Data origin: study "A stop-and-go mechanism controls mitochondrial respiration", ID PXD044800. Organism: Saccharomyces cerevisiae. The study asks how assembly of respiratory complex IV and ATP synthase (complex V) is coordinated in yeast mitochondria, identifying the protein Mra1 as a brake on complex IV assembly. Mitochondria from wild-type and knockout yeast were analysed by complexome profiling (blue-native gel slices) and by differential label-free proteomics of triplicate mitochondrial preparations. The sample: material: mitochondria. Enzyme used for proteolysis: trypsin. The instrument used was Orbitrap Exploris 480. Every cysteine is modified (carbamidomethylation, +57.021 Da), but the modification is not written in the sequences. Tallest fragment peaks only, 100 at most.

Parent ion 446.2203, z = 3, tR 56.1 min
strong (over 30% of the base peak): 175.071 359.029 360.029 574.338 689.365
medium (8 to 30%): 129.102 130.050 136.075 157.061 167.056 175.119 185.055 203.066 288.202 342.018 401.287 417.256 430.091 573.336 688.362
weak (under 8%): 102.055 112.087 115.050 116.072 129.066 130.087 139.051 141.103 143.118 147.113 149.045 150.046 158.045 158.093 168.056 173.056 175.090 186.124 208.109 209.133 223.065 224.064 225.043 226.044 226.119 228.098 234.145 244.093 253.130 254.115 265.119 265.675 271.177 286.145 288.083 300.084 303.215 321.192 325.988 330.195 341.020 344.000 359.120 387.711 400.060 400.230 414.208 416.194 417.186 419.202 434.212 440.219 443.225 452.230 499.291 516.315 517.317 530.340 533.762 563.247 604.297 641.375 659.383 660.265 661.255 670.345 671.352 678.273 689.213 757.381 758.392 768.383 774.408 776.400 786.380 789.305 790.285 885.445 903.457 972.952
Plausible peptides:
1. (fo)-NKYEDEINKR | strong
Modifications: formylation on the N-terminus; Monoisotopic mass: 1335.6419 Da; Precursor mass error: -2.1 ppm; Intensity explained: 22%; Cleavages seen: 8 of 9; Precursor neutral mass: 1335.639 Da
Annotation: 175.119 y1 | 417.256 y3 | 136.075 b2++ | 102.055 imm E | 530.340 y4 | 774.408 y6 | 115.050 a1 | 533.762 y8++ | 253.130 b2-H2O | 321.192 y5-H2O++ | 400.230 y3-NH3 | 678.273 b5 | 659.383 y5 | 443.225 y7-H2O++ | 303.215 y2 | 265.675 y4++ | 254.115 b2-NH3 | 440.219 precursor-H2O+++ | 660.265 b5-H2O | 661.255 b5-NH3 | 416.194 b3-H2O | 789.305 b6-H2O | 903.457 y7 | 790.285 b6-NH3 | 330.195 y5++ | 885.445 y7-H2O | 563.247 b4 | 452.230 y7++ | 112.087 imm R-NH3 | 158.093 y1-NH3 | 757.381 y6-NH3 | 209.133 y3++ | 387.711 y6++ | 641.375 y5-H2O